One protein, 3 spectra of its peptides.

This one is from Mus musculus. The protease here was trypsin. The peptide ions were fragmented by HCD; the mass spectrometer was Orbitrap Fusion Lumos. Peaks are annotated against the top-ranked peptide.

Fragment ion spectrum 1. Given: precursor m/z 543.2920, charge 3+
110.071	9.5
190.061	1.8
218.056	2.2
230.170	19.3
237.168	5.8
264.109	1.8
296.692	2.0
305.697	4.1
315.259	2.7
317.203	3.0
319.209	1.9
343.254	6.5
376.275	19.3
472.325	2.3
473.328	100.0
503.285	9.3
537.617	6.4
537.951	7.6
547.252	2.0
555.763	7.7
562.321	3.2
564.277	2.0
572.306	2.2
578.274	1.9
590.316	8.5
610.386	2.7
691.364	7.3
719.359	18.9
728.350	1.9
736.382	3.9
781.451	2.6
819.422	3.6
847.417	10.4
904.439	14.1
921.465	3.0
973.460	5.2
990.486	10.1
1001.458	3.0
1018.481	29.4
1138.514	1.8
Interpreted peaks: 110.07 = Imm-H; 230.17 = whole tag; 237.17 = y2^2+; 305.70 = y3^2+; 315.26 = a1; 343.25 = b1; 376.28 = y1; 473.33 = y2; 503.29 = b2; 537.62 = precursor-17^3+; 537.95 = precursor-17^3+ isotope; 562.32 = a3; 572.31 = b3-18; 578.27 = b8^2+; 590.32 = b3; 610.39 = y3; 691.36 = a4; 719.36 = b4; 781.45 = y5; 819.42 = a5; 847.42 = b5; 904.44 = b6; 990.49 = a7; 1001.46 = b7-17; 1018.48 = b7; 1138.51 = b8-17
Sequences that fit: {"(tmt)-LC(cam)SEQGNHPK(tmt)": "99%"}

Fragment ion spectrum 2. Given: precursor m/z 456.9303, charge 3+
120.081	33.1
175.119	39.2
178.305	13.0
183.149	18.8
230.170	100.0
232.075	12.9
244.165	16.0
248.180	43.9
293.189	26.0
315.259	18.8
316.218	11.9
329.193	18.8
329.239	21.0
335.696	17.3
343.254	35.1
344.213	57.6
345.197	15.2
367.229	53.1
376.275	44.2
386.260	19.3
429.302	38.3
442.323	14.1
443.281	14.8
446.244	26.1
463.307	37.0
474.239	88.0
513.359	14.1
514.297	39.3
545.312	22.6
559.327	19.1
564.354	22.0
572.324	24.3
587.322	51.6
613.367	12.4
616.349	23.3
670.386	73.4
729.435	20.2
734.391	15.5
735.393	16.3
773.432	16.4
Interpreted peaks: 120.08 = Imm-F; 230.17 = whole tag; 345.20 = b1; 376.28 = y1; 446.24 = a2; 463.31 = y2; 474.24 = b2; 559.33 = a3; 564.35 = y3; 587.32 = b3; 734.39 = b4
Sequences that fit: {"(tmt)-DEIFATSK(tmt)": "99%"}

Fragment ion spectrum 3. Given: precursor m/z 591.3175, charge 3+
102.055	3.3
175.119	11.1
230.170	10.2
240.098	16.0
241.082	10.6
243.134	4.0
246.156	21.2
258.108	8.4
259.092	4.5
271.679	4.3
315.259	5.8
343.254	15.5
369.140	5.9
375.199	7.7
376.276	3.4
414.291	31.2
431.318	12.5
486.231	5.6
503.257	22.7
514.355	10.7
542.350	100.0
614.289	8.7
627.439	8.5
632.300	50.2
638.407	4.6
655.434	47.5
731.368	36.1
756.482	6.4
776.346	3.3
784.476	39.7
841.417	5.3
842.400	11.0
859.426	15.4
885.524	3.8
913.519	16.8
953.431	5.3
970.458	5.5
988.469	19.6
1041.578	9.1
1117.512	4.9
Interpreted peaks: 102.06 = Imm-E; 175.12 = y1; 230.17 = whole tag; 240.10 = internal EQ-18; 241.08 = internal EE-18; 243.13 = internal LE; 246.16 = y2; 258.11 = internal EQ; 259.09 = internal EE; 315.26 = a1; 343.25 = b1; 375.20 = y3; 414.29 = b2; 486.23 = y4-17; 503.26 = y4; 514.36 = a3; 542.35 = b3; 614.29 = y5-18; 627.44 = a4; 632.30 = y5; 638.41 = b4-17; 655.43 = b4; 731.37 = y6; 756.48 = a5; 784.48 = b5; 841.42 = y7-18; 842.40 = y7-17; 859.43 = y7; 885.52 = a6; 913.52 = b6; 970.46 = y8-18; 988.47 = y8; 1041.58 = b7; 1117.51 = y9
Sequences that fit: {"(tmt)-IAQLEEQVEQEAR": "99%"}

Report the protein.
Myosin-11 (Myh11, O08638).